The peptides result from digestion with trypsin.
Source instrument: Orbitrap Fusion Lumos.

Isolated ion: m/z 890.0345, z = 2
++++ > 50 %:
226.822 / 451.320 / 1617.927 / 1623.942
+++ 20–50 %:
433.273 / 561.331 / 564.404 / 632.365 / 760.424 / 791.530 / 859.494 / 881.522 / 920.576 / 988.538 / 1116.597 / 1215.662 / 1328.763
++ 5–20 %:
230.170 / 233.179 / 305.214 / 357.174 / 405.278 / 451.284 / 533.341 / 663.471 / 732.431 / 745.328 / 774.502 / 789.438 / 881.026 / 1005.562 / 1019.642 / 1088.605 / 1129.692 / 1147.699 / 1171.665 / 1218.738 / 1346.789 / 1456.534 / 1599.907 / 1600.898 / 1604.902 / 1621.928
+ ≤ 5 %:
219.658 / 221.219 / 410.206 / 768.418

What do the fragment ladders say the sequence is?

Precursor record: m/z 890.0345 | charge 2+ | neutral mass 1778.054 Da.

Series: y; read from: C-terminus; start: water plus a proton (19.018):
y1 451.320: +432.302 = K(+304.21)
y2 564.404: +113.084 = L/I
y3 663.471: +99.067 = V
y4 791.530: +128.059 = Q
y5 920.576: +129.046 = E
y6 1019.642: +99.066 = V
y7 1147.699: +128.057 = Q
y8 1218.738: +71.039 = A
y9 1346.789: +128.051 = Q
From the last y ion to the intact peptide (MH+): 432.27 = Q with the terminal +304.21

b series read N-terminus first; origin at a proton (1.007):
b1 433.273: +432.266 = Q with the terminal +304.21
b2 561.331: +128.058 = Q
b3 632.365: +71.034 = A
b4 760.424: +128.059 = Q
b5 859.494: +99.070 = V
b6 988.538: +129.044 = E
b7 1116.597: +128.059 = Q
b8 1215.662: +99.065 = V
Remainder from the last b ion to MH+ minus water: 545.39 = tentatively K(+304.21) + L/I, order unknown

Peptide: [+304.2071]-QQAQVEQVLK[+304.2071] | calculated mass: 1778.055 Da. The mass differences alone cannot distinguish L from I.

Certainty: 99%
Fragment assignments: intact tag = 305.214; int. QVE = 357.174; a1 = 405.278; b1 = 433.273; y1 = 451.320; a2 = 533.341; b2 = 561.331; y2 = 564.404; b3 = 632.365; y3 = 663.471; a4 = 732.431; b4 = 760.424; y4-NH3 = 774.502; y4 = 791.530; b5 = 859.494; parent-H2O++ = 881.026; parent-NH3++ = 881.522; y5 = 920.576; b6 = 988.538; y6 = 1019.642; a7 = 1088.605; b7 = 1116.597; y7-H2O = 1129.692; y7 = 1147.699; b8 = 1215.662; y8 = 1218.738; y9 = 1346.789